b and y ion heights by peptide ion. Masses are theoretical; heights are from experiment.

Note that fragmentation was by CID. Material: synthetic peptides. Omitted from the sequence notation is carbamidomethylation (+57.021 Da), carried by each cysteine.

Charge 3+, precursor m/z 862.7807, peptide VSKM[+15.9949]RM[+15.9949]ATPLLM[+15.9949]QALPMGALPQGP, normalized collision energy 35
398.203 / 170 <y4>
469.233 / 20 <b8++>
511.287 / 20 <y5>
574.302 / 10 <b10++>
630.844 / 20 <b11++>
704.361 / 10 <b12++>
768.391 / 20 <b13++>
803.909 / 40 <b14++>
974.498 / 20 <b17++>
1003.009 / 10 <b18++>
1038.527 / 60 <b19++>
1063.052 / 70 <y20++>
1095.069 / 1000 <b20++>
1143.596 / 20 <b21++>
1207.625 / 170 <b22++>
1236.136 / 70 <b23++>

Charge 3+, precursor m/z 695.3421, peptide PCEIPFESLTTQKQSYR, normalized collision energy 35
258.091 / 80 <b2>
387.133 / 140 <b3>
425.214 / 30 <y3>
500.217 / 140 <b4>
506.265 / 20 <y8++>
553.273 / 60 <y4>
597.270 / 20 <b5>
606.323 / 70 <y10++>
670.844 / 20 <y11++>
681.368 / 60 <y5>
744.339 / 30 <b6>
792.904 / 1000 <y13++>
809.426 / 30 <y6>
849.446 / 220 <y14++>
873.381 / 20 <b7>
910.474 / 50 <y7>
913.968 / 500 <y15++>
960.413 / 20 <b8>
993.983 / 280 <y16++>
1011.522 / 60 <y8>
1211.638 / 10 <y10>

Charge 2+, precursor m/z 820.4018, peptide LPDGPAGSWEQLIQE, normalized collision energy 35
276.119 / 220 <y2>
389.203 / 73 <y3>
502.287 / 37 <y4>
551.282 / 24 <b6>
608.304 / 12 <b7>
630.346 / 61 <y5>
695.336 / 37 <b8>
759.388 / 37 <y6>
881.415 / 49 <b9>
945.468 / 24 <y7>
1010.458 / 110 <b10>
1089.521 / 24 <y9>
1138.516 / 195 <b11>
1251.600 / 415 <b12>
1364.684 / 1000 <b13>

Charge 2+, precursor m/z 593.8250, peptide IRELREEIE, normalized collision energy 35
261.145 / 40 <y2>
270.192 / 60 <b2>
334.714 / 100 <b5++>
399.235 / 300 <b3>
463.756 / 1000 <b7++>
512.319 / 60 <b4>
519.230 / 20 <y4>
520.298 / 280 <b8++>
537.283 / 70 <y8++>
668.420 / 20 <b5>
675.331 / 40 <y5>
788.415 / 170 <y6>
917.457 / 190 <y7>
1039.589 / 10 <b8>

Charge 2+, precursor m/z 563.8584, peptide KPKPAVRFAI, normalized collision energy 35
226.155 / 290 <b2>
354.250 / 70 <b3>
387.237 / 80 <y7++>
389.258 / 30 <b7++>
451.303 / 370 <b4>
462.793 / 20 <b8++>
498.311 / 190 <b9++>
499.811 / 270 <y9++>
506.309 / 110 <y4>
522.340 / 20 <b5>
605.377 / 30 <y5>
621.408 / 10 <b6>
676.414 / 30 <y6>
773.467 / 1000 <y7>
901.562 / 320 <y8>
998.615 / 170 <y9>

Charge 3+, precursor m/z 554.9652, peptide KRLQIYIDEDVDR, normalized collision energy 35
175.119 / 60 <y1>
285.203 / 20 <b2>
290.146 / 70 <y2>
320.219 / 70 <b5++>
374.659 / 30 <y6++>
389.214 / 200 <y3>
398.287 / 20 <b3>
401.750 / 300 <b6++>
431.201 / 70 <y7++>
458.292 / 230 <b7++>
504.241 / 310 <y4>
512.733 / 90 <y8++>
515.806 / 500 <b8++>
526.346 / 140 <b4>
569.275 / 10 <y9++>
580.327 / 110 <b9++>
633.284 / 400 <y5>
637.841 / 160 <b10++>
639.430 / 220 <b5>
687.375 / 40 <b11++>
689.846 / 120 <y11++>
744.888 / 250 <b12++>
748.311 / 1000 <y6>
767.897 / 50 <y12++>
802.493 / 180 <b6>
861.395 / 440 <y7>
915.577 / 50 <b7>
1024.458 / 90 <y8>
1030.604 / 20 <b8>